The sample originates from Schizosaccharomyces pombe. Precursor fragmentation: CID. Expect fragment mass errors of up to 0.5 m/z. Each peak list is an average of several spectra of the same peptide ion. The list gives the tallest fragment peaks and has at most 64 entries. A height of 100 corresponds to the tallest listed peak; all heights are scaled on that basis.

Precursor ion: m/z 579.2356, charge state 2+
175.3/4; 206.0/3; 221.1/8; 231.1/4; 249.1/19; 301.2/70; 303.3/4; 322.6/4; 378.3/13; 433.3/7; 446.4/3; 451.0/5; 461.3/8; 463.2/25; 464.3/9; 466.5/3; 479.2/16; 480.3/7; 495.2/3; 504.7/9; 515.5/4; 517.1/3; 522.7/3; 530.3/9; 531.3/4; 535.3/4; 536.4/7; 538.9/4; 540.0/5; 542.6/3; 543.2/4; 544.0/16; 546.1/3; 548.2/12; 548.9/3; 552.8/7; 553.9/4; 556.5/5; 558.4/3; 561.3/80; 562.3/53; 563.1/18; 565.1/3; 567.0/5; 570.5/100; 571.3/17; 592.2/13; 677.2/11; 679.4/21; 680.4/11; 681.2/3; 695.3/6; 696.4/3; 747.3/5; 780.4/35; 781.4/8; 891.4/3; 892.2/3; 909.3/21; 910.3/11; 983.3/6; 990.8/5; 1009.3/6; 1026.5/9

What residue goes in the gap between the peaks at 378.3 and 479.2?
Gap: 100.9 | Match: threonine (T) | Residue mass: 101.0

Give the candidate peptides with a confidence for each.
- Q(pyro)HETSEC(cam)QR 99%

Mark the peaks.
175.3 [y(1)]; 221.1 [a(2)]; 231.1 [b(2)-H2O]; 249.1 [b(2)]; 303.3 [y(2)]; 378.3 [b(3)]; 461.3 [b(4)-H2O]; 463.2 [y(3)]; 464.3 [y(3) M+1]; 479.2 [b(4)]; 480.3 [b(4) M+1]; 548.2 [b(5)-H2O]; 570.5 [precursor-H2O++]; 592.2 [y(4)]; 677.2 [b(6)-H2O]; 679.4 [y(5)]; 680.4 [y(5) M+1]; 695.3 [b(6)]; 696.4 [b(6) M+1]; 780.4 [y(6)]; 781.4 [y(6) M+1]; 891.4 [y(7)-H2O]; 909.3 [y(7)]; 910.3 [y(7) M+1]; 983.3 [b(8)]

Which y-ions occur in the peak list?
y1, y2, y3, y4, y5, y6 and y7.